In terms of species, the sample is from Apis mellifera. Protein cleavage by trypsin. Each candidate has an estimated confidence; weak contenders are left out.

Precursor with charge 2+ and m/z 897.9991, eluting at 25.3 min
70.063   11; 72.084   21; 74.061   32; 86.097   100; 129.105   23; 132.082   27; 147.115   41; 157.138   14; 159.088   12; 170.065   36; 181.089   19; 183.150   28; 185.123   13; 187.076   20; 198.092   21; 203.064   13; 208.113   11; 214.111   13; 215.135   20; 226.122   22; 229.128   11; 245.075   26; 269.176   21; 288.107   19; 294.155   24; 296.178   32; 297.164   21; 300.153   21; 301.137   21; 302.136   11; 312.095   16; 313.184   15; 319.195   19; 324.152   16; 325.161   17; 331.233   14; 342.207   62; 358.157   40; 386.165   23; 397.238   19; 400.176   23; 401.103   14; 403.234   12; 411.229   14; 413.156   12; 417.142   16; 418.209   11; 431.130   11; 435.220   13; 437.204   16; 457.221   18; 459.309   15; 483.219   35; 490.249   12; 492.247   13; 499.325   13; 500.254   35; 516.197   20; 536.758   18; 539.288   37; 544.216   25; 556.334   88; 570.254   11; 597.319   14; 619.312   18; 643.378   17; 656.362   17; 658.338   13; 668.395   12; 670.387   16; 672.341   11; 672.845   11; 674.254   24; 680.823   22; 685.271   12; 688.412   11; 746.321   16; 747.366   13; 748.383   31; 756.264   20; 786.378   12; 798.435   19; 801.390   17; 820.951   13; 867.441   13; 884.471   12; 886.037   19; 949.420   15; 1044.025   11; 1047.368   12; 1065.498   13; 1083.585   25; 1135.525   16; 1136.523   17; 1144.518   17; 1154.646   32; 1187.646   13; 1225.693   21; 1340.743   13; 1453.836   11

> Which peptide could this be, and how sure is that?
IDLLDASGLVQNPQALK, 99%

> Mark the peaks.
[(147.115, "y1"), (331.233, "y3"), (459.309, "y4"), (556.334, "y5"), (670.387, "y6"), (798.435, "y7"), (1154.646, "y11"), (1225.693, "y12"), (1340.743, "y13"), (1453.836, "y14"), (342.207, "b3"), (129.105, "y1-H2O"), (300.153, "int LDA"), (313.184, "int QAL"), (70.063, "imm P"), (72.084, "imm V"), (86.097, "imm L/I")]

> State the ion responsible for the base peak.
Ion: imm L/I. m/z: 86.097. Corresponds to the immonium ion of leucine or isoleucine.

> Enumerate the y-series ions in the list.
y1, y3, y4, y5, y6, y7, y11, y12, y13 and y14.

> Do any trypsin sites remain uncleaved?
Count: 0.